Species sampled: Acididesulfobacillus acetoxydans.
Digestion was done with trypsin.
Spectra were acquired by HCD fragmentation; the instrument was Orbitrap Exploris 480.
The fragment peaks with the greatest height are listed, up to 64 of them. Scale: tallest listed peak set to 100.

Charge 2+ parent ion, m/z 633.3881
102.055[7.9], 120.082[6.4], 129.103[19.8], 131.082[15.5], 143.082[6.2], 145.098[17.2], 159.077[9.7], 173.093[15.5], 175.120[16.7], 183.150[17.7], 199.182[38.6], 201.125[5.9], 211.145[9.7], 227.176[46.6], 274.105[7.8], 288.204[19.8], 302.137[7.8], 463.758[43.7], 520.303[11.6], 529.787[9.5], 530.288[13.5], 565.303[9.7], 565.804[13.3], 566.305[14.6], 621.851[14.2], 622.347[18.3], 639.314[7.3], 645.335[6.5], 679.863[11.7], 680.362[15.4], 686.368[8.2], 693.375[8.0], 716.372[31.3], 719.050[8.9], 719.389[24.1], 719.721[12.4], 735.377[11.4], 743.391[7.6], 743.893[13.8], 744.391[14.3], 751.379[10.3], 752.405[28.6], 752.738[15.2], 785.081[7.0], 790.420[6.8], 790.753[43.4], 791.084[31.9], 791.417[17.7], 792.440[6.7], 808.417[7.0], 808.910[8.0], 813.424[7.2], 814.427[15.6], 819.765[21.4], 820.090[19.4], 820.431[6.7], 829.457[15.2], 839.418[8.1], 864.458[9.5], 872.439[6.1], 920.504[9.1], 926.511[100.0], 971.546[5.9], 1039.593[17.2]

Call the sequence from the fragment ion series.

Given a precursor m/z of 633.3881 and a charge of 2+, the neutral mass equals 1264.762 Da.

The y ions, taken from the C-terminus, build up from water plus a proton (19.018):
y1 175.120: +156.102 = R
y2 288.204: +113.084 = L/I
y ion 645.335: +357.131 = a stretch of undetermined residues
y ion 716.372: +71.037 = A
y ion 829.457: +113.085 = L/I
y ion 926.511: +97.054 = P
y ion 1039.593: +113.082 = L/I
Gap between the last y ion and the whole peptide (MH+): 226.18 = tentatively L/I + L/I

Together the steps give [gap 226.18]LPLA[gap 357.131]LR, with each open stretch written as its mass. Leu and Ile weigh the same, so both are written L.

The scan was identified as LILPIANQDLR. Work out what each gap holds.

226.18 = LI (calculated 226.168)
357.131 = NQD (calculated 357.128)
Its calculated mass is 1264.750 Da, and the precursor gives 1264.762.

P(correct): 99%
Fragment matches:
175.120  y1
199.182  a2
227.176  b2
288.204  y2
463.758  y8 2+
520.303  y9 2+
639.314  PIANQD internal
645.335  y5
716.372  y6
829.457  y7
926.511  y8
1039.593  y9